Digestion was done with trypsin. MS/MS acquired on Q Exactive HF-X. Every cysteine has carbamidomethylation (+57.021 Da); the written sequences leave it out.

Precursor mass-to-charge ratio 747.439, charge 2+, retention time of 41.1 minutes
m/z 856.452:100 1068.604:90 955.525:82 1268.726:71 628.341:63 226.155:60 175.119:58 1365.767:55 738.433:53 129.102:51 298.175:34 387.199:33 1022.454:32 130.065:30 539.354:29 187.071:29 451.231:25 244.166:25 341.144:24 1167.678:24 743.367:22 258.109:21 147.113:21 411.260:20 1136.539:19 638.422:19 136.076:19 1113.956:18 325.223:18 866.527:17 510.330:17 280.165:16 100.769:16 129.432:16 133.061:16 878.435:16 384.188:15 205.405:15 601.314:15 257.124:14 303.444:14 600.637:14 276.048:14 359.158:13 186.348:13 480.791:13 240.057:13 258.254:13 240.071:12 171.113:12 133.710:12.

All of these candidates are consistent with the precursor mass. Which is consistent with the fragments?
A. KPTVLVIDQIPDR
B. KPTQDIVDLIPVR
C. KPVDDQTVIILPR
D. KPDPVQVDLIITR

Answer A: KPTVLVIDQIPDR. Matched b and y fragment ions: 14 for A, 5 for B, 5 for C and 4 for D.

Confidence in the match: firm
Fragment assignments: 175.12 (y(1)), 226.16 (b(2)), 280.17 (internal-PTV-18), 298.18 (internal-PTV), 387.20 (y(3)), 411.26 (internal-PTVL), 510.33 (internal-PTVLV), 539.35 (b(5)), 628.34 (y(5)), 638.42 (b(6)), 738.43 (precursor-18^2), 743.37 (y(6)), 856.45 (y(7)), 866.53 (b(8)), 955.53 (y(8)), 1068.60 (y(9)), 1167.68 (y(10)), 1268.73 (y(11)), 1365.77 (y(12))